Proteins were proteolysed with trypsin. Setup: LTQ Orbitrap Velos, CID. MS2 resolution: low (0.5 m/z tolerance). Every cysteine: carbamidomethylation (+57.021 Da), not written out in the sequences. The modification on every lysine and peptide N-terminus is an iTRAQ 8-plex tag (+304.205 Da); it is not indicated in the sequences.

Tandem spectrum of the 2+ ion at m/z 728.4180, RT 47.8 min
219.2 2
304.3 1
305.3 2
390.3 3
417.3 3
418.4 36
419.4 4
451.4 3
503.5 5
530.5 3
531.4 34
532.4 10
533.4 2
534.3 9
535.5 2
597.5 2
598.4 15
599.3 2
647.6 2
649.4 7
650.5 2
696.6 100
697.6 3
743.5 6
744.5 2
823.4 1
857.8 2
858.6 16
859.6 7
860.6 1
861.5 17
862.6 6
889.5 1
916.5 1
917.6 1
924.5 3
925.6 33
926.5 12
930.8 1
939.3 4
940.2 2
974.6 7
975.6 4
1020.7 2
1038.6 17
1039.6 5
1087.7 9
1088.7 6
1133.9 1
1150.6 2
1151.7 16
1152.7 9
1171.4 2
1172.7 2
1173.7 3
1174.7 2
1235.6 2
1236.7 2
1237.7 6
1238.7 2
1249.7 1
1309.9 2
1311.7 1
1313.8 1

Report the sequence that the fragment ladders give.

Precursor record: m/z 728.4180 | charge 2+ | neutral mass 1454.821 Da.

The y ladder begins at 19.018 (water plus a proton) and is read from the C-terminus:
y1 451.4: +432.4 = K(+304.21)
y2 598.4: +147.0 = maybe F, or M(+15.99)
y(n) 925.6: +327.2 = a gap of unknown composition
y(n) 1038.6: +113.0 = L/I
Subtracting the last y ion from MH+: 417.2 = L/I with the terminal +304.21

With a proton (1.007) as the starting point, the b ladder from the N-terminus reads:
b1 418.4: +417.4 = L/I with the terminal +304.21
b2 531.4: +113.0 = L/I
b4 743.5: +212.1 = perhaps D + P, or L/I + V (order unknown)
b5 858.6: +115.1 = D
Taking water and the last b ion from MH+ leaves 579.2 = perhaps F + K(+304.21), or K(+304.21) + M(+15.99) (order unknown)

Sequence with mass gaps: LL<212.1>D<147.0>K. Leu and Ile weigh the same, so both are written L.

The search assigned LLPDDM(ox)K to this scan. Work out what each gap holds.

Gap 212.1 -> PD (212.080)
Gap 147.0 -> M(ox) (147.035)
Whole peptide: calculated 1454.826 Da, measured 1454.821.

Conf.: 0.95
Annotation: a1+ at 390.3, b1+ at 418.4, b1+ iso1 at 419.4, y1+ at 451.4, a2+ at 503.5, b2+ at 531.4, b2+ iso1 at 532.4, y2+ at 598.4, y2+ iso1 at 599.3, b4+ at 743.5, b4+ iso1 at 744.5, b5+ at 858.6, b5+ iso1 at 859.6, y5+ at 925.6, y5+ iso1 at 926.5, y6-H2O+ at 1020.7, y6+ at 1038.6, y6+ iso1 at 1039.6